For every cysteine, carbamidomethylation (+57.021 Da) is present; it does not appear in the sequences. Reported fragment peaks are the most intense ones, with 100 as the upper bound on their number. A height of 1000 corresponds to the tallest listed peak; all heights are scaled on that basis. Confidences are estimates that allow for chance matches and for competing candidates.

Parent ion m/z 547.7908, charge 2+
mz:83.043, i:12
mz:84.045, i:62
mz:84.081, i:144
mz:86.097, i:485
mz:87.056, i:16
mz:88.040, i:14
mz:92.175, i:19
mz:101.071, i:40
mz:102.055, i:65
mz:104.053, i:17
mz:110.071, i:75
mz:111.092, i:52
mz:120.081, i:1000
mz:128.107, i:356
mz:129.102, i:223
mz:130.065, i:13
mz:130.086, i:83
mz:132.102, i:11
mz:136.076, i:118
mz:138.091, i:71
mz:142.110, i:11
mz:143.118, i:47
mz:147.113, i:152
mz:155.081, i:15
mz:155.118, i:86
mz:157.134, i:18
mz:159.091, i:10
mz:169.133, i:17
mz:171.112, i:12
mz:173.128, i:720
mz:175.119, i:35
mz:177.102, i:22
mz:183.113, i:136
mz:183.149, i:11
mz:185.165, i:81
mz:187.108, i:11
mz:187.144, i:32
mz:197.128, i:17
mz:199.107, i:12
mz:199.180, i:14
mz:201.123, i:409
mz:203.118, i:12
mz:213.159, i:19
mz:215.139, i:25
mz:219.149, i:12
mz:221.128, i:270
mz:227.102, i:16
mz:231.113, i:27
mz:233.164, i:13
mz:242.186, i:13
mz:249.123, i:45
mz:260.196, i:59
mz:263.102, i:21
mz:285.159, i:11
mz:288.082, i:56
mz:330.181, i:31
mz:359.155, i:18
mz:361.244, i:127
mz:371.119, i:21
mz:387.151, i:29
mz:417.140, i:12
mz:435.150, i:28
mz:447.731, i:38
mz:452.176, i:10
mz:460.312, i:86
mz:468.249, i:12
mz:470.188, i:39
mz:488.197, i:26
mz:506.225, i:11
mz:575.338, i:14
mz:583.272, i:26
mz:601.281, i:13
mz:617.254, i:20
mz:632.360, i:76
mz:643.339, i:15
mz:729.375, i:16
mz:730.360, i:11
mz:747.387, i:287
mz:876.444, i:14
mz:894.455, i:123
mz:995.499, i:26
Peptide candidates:
- VTFN[Deamidated]GDVTLK: 0.99
Chemical formula: C49H79N11O17 | Intensity explained: 75% | Bonds covered: 9 of 9 | Neutral mass: 1093.567 Da | Stretches of unproven order: none
Assigned peaks: K-NH3 immonium 84.081 | L/I immonium 86.097 | D immonium 88.040 | F immonium 120.081 | y(1)-H2O 129.102 | y(1)-NH3 130.086 | y(1) 147.113 | a(2) 173.128 | b(2)-H2O 183.113 | int TL-CO 187.144 | int TL-H2O 197.128 | b(2) 201.123 | int TL 215.139 | int TF-CO 221.128 | int TF-H2O 231.113 | y(2)-H2O 242.186 | int TF 249.123 | y(2) 260.196 | int FN[Deamidated] 263.102 | int N[Deamidated]GD 288.082 | b(3)-H2O 330.181 | y(3) 361.244 | int N[Deamidated]GDV 387.151 | int FN[Deamidated]GD 435.150 | y(8)++ 447.731 | y(4) 460.312 | y(5) 575.338 | b(6)-H2O 617.254 | y(6) 632.360 | y(7)-H2O 729.375 | y(7)-NH3 730.360 | y(7) 747.387 | y(8)-H2O 876.444 | y(8) 894.455 | y(9) 995.499

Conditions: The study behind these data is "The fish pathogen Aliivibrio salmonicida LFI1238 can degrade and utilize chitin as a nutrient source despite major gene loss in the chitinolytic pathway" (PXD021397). Origin (species): Aliivibrio salmonicida LFI1238. The sample: strain: LFI1238; medium: minimal medium with 1% beta-chitin as sole carbon source; time: mid-exponential phase. enzyme=trypsin. Tandem mass spectra were obtained on Q Exactive by means of HCD fragmentation.